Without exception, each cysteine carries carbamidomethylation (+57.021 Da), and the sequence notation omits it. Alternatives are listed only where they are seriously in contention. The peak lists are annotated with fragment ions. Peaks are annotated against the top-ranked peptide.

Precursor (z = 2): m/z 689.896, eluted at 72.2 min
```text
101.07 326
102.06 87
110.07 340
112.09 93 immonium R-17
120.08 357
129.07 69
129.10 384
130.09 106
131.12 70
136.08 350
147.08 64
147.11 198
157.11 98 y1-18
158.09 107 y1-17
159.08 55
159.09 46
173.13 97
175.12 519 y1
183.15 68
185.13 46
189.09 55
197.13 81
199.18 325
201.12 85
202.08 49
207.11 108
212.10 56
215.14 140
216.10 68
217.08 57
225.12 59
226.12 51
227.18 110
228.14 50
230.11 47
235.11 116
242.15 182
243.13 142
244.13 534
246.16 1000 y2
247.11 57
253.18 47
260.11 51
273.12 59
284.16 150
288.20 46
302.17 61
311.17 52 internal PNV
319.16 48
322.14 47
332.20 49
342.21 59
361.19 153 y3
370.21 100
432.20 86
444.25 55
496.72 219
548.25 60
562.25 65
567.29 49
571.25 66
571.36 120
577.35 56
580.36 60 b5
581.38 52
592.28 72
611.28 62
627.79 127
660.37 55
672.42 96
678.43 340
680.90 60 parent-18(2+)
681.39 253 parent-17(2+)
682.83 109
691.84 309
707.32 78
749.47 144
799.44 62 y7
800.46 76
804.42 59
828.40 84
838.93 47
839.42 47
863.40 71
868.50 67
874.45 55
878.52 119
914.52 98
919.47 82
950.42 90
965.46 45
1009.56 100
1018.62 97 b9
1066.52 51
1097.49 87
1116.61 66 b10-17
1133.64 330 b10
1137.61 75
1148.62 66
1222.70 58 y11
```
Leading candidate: RPNVIPIIDDAR, 90%
Mods: none | Formula: C60H103N19O18 | Calculated monoisotopic mass: 1377.7728 Da | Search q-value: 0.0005 | Source protein: rRNA 2'-O-methyltransferase fibrillarin (NOP1, Q5A0V9) | Position in protein: 203-214 | Order not shown by the fragments: P2-I5, P6-D9

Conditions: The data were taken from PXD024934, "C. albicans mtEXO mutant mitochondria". Material from Candida albicans was analysed. Conditions of this sample: material: isolated mitochondria; extract: FASP trypsin digest. Protein digestion was performed with trypsin. For these measurements the instrument was LTQ Orbitrap Elite and fragmentation was done by HCD.